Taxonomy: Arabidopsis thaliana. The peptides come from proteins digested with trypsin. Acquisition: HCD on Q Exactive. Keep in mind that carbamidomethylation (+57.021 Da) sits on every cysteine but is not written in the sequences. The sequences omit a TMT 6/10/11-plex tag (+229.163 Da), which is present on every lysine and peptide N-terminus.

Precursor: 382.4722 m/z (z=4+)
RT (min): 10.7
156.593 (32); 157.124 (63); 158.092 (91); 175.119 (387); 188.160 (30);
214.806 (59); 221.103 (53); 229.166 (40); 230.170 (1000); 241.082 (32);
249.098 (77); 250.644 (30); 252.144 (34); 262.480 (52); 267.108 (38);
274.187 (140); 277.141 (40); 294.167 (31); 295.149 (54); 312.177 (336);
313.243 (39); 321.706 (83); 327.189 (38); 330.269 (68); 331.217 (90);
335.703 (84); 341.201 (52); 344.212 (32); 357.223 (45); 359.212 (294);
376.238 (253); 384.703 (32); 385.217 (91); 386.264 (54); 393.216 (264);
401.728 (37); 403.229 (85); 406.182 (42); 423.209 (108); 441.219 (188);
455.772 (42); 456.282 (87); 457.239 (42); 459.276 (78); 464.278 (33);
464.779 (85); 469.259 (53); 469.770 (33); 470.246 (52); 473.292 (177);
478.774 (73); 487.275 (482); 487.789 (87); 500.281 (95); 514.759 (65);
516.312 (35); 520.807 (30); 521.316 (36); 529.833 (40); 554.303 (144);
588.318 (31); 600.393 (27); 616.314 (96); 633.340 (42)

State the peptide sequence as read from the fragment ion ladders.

A precursor at m/z 382.4722 with charge 4+ means a neutral mass of 1525.860 Da.

Start at 19.018 (water plus a proton) and follow the y series from the C-terminus:
y1 175.119: +156.101 = R
y2 312.177: +137.058 = H
y3 441.219: +129.042 = E
y4 554.303: +113.084 = L/I
Delta mass, final y ion to intact peptide (MH+): 972.56 = a stretch of undetermined residues

b ions, from the N-terminus, starting at a proton (1.007):
b1 359.212: +358.205 = E with the terminal +229.16
b2 487.275: +128.063 = Q
b3 616.314: +129.039 = E

Between the cleavages of b 616.314 and y 554.303, by the precursor mass: 357.26 = K(+229.16)

The matching sequence is EQEKLEHR, which has a calculated mass of 1525.862 Da. The ladders do not distinguish L from I.

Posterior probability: 0.99
Ion assignments: y2++ at 156.59, y1-NH3 at 158.09, y1 at 175.12, cleaved tag at 230.17, internal-EH-H2O at 249.10, internal-EH at 267.11, y2-H2O at 294.17, y2-NH3 at 295.15, y2 at 312.18, a1 at 331.22, b1 at 359.21, y3-H2O at 423.21, y3 at 441.22, y5++ at 456.28, a2 at 459.28, b2-H2O at 469.26, b2-NH3 at 470.25, b4-NH3++ at 478.77, b2 at 487.28, y6++ at 520.81, y4 at 554.30, a3 at 588.32, internal-EKL at 600.39, b3 at 616.31